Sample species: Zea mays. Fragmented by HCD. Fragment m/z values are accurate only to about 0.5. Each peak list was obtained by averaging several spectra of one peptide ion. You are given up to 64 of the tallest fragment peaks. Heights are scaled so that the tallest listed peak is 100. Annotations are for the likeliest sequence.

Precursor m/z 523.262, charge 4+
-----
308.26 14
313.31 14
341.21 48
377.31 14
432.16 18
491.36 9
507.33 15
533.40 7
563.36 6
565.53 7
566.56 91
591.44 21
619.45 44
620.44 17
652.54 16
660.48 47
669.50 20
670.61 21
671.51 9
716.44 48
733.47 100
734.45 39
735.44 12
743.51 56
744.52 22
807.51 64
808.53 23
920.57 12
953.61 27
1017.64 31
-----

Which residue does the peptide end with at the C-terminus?
Lysine, written K.

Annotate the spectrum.
377.31 = b(3)+, 491.36 = y(12)+++, 566.56 = y(9)++, 591.44 = a(5)+, 619.45 = b(5)+, 620.44 = b(5)+ iso1, 660.48 = y(5)+, 670.61 = y(11)-H2O++, 733.47 = b(6)+, 734.45 = b(6)+ iso1, 807.51 = y(6)+, 808.53 = y(6)+ iso1, 920.57 = y(7)+, 1017.64 = y(8)+

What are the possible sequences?
KTM[Oxidation]EINPENPIM[Oxidation]DELRK
Conf.: 99%

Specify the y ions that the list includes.
y5, y6, y7, y8, y9 and y12.